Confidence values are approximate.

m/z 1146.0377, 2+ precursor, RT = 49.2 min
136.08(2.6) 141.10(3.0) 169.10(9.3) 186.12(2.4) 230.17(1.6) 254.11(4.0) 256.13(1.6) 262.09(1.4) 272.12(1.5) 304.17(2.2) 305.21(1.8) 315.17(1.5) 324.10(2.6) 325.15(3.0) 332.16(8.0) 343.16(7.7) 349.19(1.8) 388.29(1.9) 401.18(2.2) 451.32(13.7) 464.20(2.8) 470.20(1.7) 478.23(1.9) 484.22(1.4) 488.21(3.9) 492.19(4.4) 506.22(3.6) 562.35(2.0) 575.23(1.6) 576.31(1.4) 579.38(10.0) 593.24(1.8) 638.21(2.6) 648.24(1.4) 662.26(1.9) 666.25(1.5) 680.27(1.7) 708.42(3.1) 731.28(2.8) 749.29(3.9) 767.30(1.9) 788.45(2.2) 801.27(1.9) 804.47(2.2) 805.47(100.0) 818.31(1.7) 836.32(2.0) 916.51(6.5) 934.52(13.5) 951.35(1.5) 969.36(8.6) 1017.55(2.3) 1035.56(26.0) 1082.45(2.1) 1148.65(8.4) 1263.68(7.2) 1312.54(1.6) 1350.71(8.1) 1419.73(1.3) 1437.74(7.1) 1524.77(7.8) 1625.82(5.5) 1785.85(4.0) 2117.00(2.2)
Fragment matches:
Imm-Y: 136.08
PA-28 internal: 141.10
PA internal: 169.10
b3-18: 254.11
SPA internal: 256.13
C(cam)T internal: 262.09
b3: 272.12
tag ion: 305.21
a4: 315.17
YC(cam) internal: 324.10
b4-18: 325.15
PAY internal: 332.16
b4: 343.16
y1: 451.32
a5: 478.23
b5-18: 488.21
PAYC(cam) internal: 492.19
b5: 506.22
y2-17: 562.35
y2: 579.38
PAYC(cam)T internal: 593.24
b6-18: 648.24
b6: 666.25
PAYC(cam)TS internal: 680.27
y3: 708.42
b7-18: 749.29
b7: 767.30
y4-17: 788.45
y4: 805.47
b8-18: 836.32
y5-18: 916.51
y5: 934.52
y6-18: 1017.55
y6: 1035.56
y7: 1148.65
y8: 1263.68
y9: 1350.71
y10-18: 1419.73
y10: 1437.74
y11: 1524.77
y12: 1625.82
y13: 1785.85
y16: 2117.00
Best candidate: SSPAYC(cam)TSSSDITEPEQK(tmtpro) (secure)
Molecular formula: C89[13C]7H152N22[15N]2O38S
Calculated mass: 2290.0596 Da
Share of listed intensity explained: 86%
Bond coverage: 16 of 17
Species: Rattus norvegicus
Observed mass: 2290.061 Da

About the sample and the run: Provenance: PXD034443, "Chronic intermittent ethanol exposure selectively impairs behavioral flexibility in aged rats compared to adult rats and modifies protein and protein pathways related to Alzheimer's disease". Sample from Rattus norvegicus. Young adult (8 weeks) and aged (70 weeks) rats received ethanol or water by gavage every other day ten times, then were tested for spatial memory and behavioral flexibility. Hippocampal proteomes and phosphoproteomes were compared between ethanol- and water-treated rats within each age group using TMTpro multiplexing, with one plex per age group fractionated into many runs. Sample details: material: hippocampus; time: young adult (8 weeks old at start); tmt mix: ethanol gavage and water gavage rats; fraction: 2. Protein cleavage by trypsin. Data acquired on Q Exactive HF.